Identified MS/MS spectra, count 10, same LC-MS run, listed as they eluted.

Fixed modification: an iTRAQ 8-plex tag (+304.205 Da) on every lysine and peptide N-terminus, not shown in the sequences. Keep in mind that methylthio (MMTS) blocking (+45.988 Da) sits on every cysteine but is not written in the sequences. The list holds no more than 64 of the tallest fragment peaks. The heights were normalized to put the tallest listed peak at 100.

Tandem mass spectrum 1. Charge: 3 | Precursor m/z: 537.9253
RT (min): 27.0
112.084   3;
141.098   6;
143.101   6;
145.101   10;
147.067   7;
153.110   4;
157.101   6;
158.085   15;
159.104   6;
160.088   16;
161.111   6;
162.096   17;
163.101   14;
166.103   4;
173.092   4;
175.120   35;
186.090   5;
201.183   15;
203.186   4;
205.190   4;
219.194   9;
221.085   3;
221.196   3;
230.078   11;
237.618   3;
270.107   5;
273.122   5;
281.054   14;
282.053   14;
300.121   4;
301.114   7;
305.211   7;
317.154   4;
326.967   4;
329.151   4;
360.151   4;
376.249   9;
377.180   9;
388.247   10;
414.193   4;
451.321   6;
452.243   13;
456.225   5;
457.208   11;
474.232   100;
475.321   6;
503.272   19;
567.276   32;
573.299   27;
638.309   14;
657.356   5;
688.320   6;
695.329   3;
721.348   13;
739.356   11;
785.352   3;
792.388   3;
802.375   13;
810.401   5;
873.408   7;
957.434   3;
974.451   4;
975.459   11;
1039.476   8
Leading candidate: M[+15.9949]DATANDVPSDR
Confidence: 99%
Molecular formula: C57[13C]7H106N19[15N]O26S; Share of listed intensity explained: 58%; Bonds covered: 10 of 11; Protein's organism: Homo sapiens
Fragment assignments: 173.092 internal AT, 175.120 y1, 186.090 internal AN, 230.078 internal ND, 237.618 y4++, 273.122 y2-NH3, 300.121 internal PSD, 301.114 internal AND, 305.211 tag ion, 360.151 y3-NH3, 377.180 y3, 452.243 b1, 456.225 y4-H2O, 457.208 y4-NH3, 474.232 y4, 567.276 b2, 573.299 y5, 638.309 b3, 688.320 y6, 721.348 b4-H2O, 739.356 b4, 785.352 y7-NH3, 792.388 b5-H2O, 802.375 y7, 810.401 b5, 873.408 y8, 957.434 y9-NH3, 974.451 y9, 1039.476 b7

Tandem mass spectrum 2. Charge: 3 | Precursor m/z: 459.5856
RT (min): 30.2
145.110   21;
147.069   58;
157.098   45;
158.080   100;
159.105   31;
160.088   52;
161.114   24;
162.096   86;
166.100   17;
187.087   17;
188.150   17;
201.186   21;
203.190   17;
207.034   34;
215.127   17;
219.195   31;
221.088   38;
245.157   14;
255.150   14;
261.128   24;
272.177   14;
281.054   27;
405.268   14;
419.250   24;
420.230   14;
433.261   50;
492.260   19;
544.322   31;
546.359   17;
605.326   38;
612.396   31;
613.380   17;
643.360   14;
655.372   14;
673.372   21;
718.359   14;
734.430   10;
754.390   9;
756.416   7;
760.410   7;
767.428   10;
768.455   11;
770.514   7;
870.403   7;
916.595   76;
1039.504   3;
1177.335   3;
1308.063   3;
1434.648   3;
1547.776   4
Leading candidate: NADVELQQR
Confidence: 90%
Molecular formula: C50[13C]7H97N18[15N]O20; Share of listed intensity explained: 9%; Bonds covered: 4 of 8
Fragment assignments: 419.250 b1, 544.322 y4, 605.326 b3, 673.372 y5

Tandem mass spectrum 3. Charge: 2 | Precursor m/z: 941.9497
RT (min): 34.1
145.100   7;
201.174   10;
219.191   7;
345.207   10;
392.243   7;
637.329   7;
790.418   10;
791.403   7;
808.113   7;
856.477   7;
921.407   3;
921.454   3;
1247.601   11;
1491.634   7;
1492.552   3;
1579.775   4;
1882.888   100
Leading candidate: SEDGVEGDLGETQSR
Confidence: 90%
Molecular formula: C68[13C]7H123N22[15N]O33; Share of listed intensity explained: 19%; Bonds covered: 4 of 14; Protein's organism: Homo sapiens
Fragment assignments: 392.243 b1, 790.418 y7, 921.454 b6, 1247.601 y12, 1491.634 y14

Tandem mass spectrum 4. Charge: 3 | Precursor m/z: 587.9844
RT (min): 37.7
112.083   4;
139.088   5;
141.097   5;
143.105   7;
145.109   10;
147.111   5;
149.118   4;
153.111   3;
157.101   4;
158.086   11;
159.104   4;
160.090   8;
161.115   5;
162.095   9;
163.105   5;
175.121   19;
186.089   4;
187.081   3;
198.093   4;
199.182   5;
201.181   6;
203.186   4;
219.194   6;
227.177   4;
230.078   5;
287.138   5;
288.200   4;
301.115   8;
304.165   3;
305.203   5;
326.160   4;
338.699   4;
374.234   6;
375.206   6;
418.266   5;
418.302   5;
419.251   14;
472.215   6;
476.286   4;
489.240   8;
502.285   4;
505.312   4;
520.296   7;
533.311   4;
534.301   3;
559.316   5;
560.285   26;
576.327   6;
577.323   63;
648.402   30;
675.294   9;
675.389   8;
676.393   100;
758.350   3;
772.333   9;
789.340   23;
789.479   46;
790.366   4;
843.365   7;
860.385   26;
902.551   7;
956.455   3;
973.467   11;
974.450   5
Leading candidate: NTGVILANDANAER
Confidence: 99%
Molecular formula: C66[13C]7H124N23[15N]O26; Share of listed intensity explained: 64%; Bonds covered: 12 of 13; Protein's organism: Homo sapiens
Fragment assignments: 175.121 y1, 227.177 internal IL, 230.078 internal ND, 287.138 y2-NH3, 301.115 internal AND, 304.165 y2, 419.251 b1, 472.215 y4-NH3, 489.240 y4, 502.285 b2-H2O, 520.296 b2, 559.316 b3-H2O, 560.285 y5, 577.323 b3, 675.294 y6, 676.393 b4, 772.333 y7-NH3, 789.340 y7, 789.479 b5, 843.365 y8-NH3, 860.385 y8, 902.551 b6, 956.455 y9-NH3, 973.467 y9

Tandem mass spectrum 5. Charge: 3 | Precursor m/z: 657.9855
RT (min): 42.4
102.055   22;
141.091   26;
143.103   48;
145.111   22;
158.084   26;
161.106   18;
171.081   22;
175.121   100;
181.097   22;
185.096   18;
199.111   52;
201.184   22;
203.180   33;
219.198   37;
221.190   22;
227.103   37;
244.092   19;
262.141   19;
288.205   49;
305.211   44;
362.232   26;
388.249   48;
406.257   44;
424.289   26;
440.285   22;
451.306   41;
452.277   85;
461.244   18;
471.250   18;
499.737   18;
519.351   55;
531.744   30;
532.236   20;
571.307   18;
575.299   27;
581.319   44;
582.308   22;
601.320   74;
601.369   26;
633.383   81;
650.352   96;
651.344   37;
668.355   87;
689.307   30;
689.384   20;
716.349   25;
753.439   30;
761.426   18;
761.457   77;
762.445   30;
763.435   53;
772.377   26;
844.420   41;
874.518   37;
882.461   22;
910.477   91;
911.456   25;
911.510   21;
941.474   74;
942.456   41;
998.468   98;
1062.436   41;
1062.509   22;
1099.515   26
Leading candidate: FESLEPEM[+15.9949]NNQASR
Confidence: 99%
Molecular formula: C75[13C]7H130N23[15N]O30S; Share of listed intensity explained: 34%; Bonds covered: 7 of 13; Protein's organism: Homo sapiens
Fragment assignments: 102.055 imm E, 175.121 y1, 305.211 tag ion, 424.289 a1, 452.277 b1, 461.244 y4, 499.737 y9-CH4SO++, 531.744 y9++, 575.299 y5, 581.319 b2, 650.352 b3-H2O, 668.355 b3, 763.435 b4-H2O, 910.477 b5, 998.468 y9-CH4SO

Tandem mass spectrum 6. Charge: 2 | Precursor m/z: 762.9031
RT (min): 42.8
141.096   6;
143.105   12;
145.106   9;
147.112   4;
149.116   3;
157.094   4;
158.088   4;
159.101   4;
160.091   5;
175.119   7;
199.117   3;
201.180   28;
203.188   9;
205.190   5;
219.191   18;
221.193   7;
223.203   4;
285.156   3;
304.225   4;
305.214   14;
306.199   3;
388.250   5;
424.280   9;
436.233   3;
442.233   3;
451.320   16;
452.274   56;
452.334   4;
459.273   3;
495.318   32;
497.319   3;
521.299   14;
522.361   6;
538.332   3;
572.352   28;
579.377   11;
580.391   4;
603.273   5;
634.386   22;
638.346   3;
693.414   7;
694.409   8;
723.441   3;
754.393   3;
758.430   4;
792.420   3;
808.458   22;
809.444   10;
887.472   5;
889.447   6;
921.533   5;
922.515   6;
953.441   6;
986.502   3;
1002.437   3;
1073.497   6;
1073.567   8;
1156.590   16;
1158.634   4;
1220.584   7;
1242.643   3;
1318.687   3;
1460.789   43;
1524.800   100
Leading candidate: M[+15.9949]SVEADINGLR
Confidence: 90%
Molecular formula: C56[13C]7H109N18[15N]O22S; Share of listed intensity explained: 28%; Bonds covered: 6 of 10
Fragment assignments: 175.119 y1, 305.214 tag ion, 442.233 y4-NH3, 459.273 y4, 572.352 y5, 638.346 b3, 754.393 p-NH3++, 758.430 y7, 887.472 y8, 953.441 b6, 1073.567 y10, 1220.584 b9-NH3, 1524.800 p

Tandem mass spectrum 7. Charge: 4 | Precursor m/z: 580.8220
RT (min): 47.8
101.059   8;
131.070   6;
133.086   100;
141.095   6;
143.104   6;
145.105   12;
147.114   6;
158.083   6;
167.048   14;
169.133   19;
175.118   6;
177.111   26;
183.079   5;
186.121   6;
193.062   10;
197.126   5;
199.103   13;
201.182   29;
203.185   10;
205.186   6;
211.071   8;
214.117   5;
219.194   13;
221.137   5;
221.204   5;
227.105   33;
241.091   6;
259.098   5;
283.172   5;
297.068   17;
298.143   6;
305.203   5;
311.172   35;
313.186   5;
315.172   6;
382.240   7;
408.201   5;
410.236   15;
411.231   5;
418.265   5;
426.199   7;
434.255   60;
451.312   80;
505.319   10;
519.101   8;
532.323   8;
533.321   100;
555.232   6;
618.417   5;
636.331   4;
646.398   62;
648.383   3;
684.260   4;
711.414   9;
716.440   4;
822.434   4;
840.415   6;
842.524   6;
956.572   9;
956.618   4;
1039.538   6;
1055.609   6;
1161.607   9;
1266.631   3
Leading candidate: EVIPVNVPEAQEEMK
Confidence: 99%
Molecular formula: C88[13C]14H170N24[15N]2O32S; Share of listed intensity explained: 46%; Bonds covered: 8 of 14; Protein's organism: Homo sapiens
Fragment assignments: 283.172 y2-NH3++, 311.172 internal PVN, 313.186 internal VNV, 410.236 internal PVNV, 426.199 internal PEAQ, 434.255 b1, 451.312 y1, 505.319 a2, 533.321 b2, 618.417 a3, 636.331 internal PVNVPE, 646.398 b3, 711.414 y3, 822.434 y4-H2O, 842.524 b5, 956.572 b6, 1039.538 y6

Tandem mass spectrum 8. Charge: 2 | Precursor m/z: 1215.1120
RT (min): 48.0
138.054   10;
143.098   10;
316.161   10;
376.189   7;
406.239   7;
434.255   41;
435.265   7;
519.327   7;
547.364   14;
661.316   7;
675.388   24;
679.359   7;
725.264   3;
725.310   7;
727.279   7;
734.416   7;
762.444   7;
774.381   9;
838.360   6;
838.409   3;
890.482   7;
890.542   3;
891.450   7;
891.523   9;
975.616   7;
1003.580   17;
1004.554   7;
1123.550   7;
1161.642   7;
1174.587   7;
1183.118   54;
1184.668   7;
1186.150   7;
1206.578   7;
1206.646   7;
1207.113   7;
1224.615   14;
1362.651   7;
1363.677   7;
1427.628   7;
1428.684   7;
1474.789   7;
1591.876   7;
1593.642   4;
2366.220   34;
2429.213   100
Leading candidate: ELQSQISDTSVVLSM[+15.9949]DNSR
Confidence: 90%
Molecular formula: C92[13C]7H169N28[15N]O39S; Share of listed intensity explained: 45%; Bonds covered: 8 of 18
Fragment assignments: 376.189 y3, 434.255 b1, 661.316 y12-H2O++, 675.388 b3, 762.444 b4, 838.360 y7, 890.482 b5, 1003.580 b6, 1123.550 y10, 1206.578 p-NH3++, 1362.651 y13-CH4SO, 1474.789 b11-H2O, 1591.876 b12, 2429.213 p

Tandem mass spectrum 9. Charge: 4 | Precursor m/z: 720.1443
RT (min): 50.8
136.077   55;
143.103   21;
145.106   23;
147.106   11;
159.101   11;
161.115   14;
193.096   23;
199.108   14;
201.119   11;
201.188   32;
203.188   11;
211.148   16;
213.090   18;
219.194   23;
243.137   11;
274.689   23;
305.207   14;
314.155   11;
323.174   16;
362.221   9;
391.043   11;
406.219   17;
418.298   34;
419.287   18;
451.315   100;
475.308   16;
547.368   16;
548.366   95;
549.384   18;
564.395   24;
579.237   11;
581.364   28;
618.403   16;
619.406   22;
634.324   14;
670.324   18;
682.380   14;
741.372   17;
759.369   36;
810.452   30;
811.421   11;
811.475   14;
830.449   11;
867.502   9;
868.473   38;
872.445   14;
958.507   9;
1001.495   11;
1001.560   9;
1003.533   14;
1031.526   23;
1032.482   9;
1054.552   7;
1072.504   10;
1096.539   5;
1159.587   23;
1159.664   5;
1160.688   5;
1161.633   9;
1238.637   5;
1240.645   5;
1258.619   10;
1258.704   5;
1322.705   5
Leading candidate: LYTEGYQVPPGATYTAIEAPK
Confidence: 90%
Molecular formula: C119[13C]14H205N29[15N]2O39; Share of listed intensity explained: 41%; Bonds covered: 9 of 20; Protein's organism: Homo sapiens
Fragment assignments: 136.077 imm Y, 274.689 y2++, 418.298 b1, 451.315 y1, 548.366 y2, 581.364 b2, 619.406 y3, 810.452 y13++, 868.473 b5, 1003.533 a6, 1031.526 b6, 1159.587 b7, 1240.645 b8-H2O

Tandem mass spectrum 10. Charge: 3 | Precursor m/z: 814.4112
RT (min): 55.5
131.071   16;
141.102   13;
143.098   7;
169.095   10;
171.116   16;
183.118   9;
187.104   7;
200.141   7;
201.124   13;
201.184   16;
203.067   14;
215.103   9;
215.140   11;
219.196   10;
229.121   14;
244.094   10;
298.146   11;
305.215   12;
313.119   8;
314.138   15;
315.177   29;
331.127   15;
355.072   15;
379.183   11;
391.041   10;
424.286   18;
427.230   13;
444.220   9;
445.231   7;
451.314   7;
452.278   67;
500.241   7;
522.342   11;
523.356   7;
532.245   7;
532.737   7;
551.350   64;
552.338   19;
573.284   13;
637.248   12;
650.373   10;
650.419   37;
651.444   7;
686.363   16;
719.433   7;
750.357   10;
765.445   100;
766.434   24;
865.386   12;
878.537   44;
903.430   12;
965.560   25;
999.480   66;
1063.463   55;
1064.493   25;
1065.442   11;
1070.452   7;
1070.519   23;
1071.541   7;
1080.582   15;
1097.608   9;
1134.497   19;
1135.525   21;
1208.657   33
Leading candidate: FVVDLSDQVAPTDIEEGM[+15.9949]R
Confidence: 99%
Molecular formula: C98[13C]7H169N26[15N]O37S; Share of listed intensity explained: 61%; Bonds covered: 12 of 18; Protein's organism: Homo sapiens
Fragment assignments: 201.124 internal LS, 203.067 internal SD, 215.103 internal VD, 244.094 internal DQ, 305.215 tag ion, 315.177 y3-CH4SO, 331.127 internal SDQ, 424.286 a1, 444.220 y4-CH4SO, 452.278 b1, 500.241 y9-CH4SO++, 523.356 a2, 532.245 y9++, 551.350 b2, 650.419 b3, 750.357 y6, 765.445 b4, 865.386 y7, 878.537 b5, 965.560 b6, 999.480 y9-CH4SO, 1063.463 y9, 1070.519 y10-CH4SO, 1080.582 b7, 1134.497 y10, 1208.657 b8

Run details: The sample originates from Homo sapiens. Conditions of this sample: strain: Calu-3; material: cells. Peptides were generated by digestion with trypsin. The mass spectrometer used for acquisition was TripleTOF 5600.